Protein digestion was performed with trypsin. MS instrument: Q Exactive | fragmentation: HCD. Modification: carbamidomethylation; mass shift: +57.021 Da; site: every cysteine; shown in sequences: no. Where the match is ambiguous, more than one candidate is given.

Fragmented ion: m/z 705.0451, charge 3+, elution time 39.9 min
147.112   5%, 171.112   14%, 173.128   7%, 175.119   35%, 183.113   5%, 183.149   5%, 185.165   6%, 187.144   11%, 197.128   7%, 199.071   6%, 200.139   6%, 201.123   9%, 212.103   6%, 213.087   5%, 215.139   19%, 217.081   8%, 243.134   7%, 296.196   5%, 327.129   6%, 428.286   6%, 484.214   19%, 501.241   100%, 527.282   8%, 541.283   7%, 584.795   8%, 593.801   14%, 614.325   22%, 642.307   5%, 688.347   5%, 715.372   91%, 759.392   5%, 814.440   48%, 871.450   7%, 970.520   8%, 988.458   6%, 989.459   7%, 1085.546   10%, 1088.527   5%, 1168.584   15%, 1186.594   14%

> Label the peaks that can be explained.
175.119 y1
501.241 y4
614.325 y5
715.372 y6
814.440 y7
171.112 b2
527.282 b5
871.450 b8
970.520 b9
1085.546 b10
1186.594 b11
593.801 b11^2+
484.214 y4-NH3
1168.584 b11-H2O
584.795 b11-H2O^2+
173.128 internal TV-CO
183.113 internal TV-H2O
187.144 internal TL-CO
197.128 internal TL-H2O
199.071 internal N(+0.98)T-H2O
201.123 internal TV
212.103 internal PN
215.139 internal TL
217.081 internal N(+0.98)T
243.134 internal IE
327.129 internal PND

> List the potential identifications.
1) GIENLKN(+0.98)TVDTLVTIPNDR, high, 90%
2) GIEN(+0.98)LKNTVDTLVTIPNDR, very low, 5%
Localization is not certain.

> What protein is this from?
Cell division protein FtsZ (ftsZ, A3DCK4, Acetivibrio thermocellus), residues 162 to 180.

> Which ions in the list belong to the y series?
y1, y4, y5, y6 and y7.